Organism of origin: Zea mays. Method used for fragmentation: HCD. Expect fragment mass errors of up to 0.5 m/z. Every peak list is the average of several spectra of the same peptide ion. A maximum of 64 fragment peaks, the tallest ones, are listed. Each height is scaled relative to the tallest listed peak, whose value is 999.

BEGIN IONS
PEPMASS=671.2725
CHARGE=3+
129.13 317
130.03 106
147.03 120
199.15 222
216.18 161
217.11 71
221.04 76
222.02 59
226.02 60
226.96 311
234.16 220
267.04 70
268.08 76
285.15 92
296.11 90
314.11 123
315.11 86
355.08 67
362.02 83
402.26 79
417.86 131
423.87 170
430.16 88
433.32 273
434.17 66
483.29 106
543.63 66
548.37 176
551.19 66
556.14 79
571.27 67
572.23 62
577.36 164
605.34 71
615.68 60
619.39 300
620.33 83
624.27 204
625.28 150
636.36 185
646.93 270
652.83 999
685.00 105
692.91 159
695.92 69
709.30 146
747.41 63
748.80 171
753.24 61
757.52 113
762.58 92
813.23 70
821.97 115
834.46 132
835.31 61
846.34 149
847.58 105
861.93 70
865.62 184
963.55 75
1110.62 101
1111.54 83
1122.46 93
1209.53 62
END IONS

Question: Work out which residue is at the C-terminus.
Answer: Lysine [K].

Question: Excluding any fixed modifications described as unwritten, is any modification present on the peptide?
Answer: Yes: phosphorylation on S1.

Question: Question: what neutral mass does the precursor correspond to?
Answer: 2010.796 Da, where the mass equals 3 times (m/z − 1.00728).

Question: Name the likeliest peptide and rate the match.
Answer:
#1 S[Phospho]DSEEHHFESKADAGASK (fairly confident, 85%)
#2 SDS[Phospho]EEHHFESKADAGASK (doubtful, 15%)

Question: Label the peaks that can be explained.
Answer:
mz,ion
129.13,y1-H2O
147.03,y1
216.18,y2-H2O
234.16,y2
417.86,y9²⁺
433.32,y5
434.17,y5 iso1
548.37,y6
577.36,y16³⁺
619.39,y7
620.33,y7 iso1
624.27,y12²⁺ or b10-H2O²⁺
692.91,y13²⁺
747.41,y8
757.52,y14²⁺
821.97,y15²⁺
834.46,y9
835.31,y9 iso1
865.62,y16²⁺
963.55,y10
1110.62,y11
1111.54,y11 iso1

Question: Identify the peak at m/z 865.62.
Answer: m/z 865.62 is due to y16²⁺, that is, the last 16 residues (SEEHHFESKADAGASK), charge 2+.

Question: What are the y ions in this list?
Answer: y1, y2, y5, y6, y7, y8, y9, y10, y11, y13, y14, y15 and y16.

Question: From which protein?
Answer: Eukaryotic translation initiation factor 5A (TIF5A, P80639), residues 2 to 19.